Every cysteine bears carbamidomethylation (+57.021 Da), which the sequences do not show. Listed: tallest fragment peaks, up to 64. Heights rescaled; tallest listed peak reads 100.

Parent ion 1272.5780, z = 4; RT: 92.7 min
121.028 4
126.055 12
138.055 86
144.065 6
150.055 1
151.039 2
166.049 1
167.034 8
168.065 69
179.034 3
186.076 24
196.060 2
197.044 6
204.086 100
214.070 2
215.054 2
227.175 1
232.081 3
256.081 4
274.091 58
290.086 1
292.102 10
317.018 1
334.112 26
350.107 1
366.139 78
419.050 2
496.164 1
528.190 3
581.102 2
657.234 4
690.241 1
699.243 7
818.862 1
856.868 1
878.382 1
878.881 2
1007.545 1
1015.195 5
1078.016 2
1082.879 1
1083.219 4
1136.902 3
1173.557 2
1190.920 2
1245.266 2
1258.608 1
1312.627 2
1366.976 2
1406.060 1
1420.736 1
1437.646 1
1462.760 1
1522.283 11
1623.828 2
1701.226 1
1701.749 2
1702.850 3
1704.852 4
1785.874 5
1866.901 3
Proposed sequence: no confident match
Measured neutral mass: 5086.283 Da

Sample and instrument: The sample comes from Equus caballus. The protease used was trypsin. The instrument used was Q Exactive.